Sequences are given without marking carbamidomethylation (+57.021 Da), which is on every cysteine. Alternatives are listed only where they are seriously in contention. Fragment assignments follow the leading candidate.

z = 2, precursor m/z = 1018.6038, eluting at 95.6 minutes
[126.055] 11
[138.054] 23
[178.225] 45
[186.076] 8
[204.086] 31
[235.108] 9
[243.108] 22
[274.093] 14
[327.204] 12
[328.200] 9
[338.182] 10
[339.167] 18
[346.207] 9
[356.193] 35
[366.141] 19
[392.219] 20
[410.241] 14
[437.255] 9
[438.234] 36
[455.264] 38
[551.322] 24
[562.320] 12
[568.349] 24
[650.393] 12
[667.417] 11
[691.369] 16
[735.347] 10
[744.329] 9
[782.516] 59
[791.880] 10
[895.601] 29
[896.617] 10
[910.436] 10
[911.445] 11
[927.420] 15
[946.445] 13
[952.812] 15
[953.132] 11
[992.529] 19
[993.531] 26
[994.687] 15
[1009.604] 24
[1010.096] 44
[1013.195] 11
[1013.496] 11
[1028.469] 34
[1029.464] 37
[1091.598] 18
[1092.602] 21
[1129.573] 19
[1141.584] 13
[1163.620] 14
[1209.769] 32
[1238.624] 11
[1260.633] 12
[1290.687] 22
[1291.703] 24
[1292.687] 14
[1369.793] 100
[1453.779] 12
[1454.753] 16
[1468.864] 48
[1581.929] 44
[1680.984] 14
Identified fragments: 346.207 y3+ | 782.516 y7+ | 895.601 y8+ | 1209.769 y11+ | 1369.793 y12+ | 1468.864 y13+ | 1581.929 y14+ | 1680.984 y15+ | 243.108 b2+ | 356.193 b3+ | 455.264 b4+ | 568.349 b5+ | 667.417 b6+ | 1141.584 b10+ | 338.182 b3-H2O+ | 339.167 b3-NH3+ | 437.255 b4-H2O+ | 438.234 b4-NH3+ | 551.322 b5-NH3+ | 650.393 b6-NH3+ | 328.200 a3+ | 1009.604 parent-H2O++ | 1010.096 parent-NH3++ | 327.204 int(NLV)
Peptide call: QNLVLVCSQVLPLLLQAK (prob. 0.99)
Modified residues: only the fixed ones; Calculated mass: 2035.1864 Da; Precursor error: +3.3 ppm; Share of listed intensity explained: 50%; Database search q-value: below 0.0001; Observed mass: 2035.193 Da
Probably co-isolated: HYPANACLTPICSLYGAAVTTVEGIGSTK, charge 3, m/z 1017.84; its peaks: 392.219 y4+ | 562.320 y6+ | 691.369 y7+ | 927.420 b8+ | 992.529 y10+ | 1028.469 b9+ | 1091.598 y11+ | 1290.687 y14+

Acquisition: The digesting enzyme was trypsin. Measured on Orbitrap Fusion Lumos (HCD).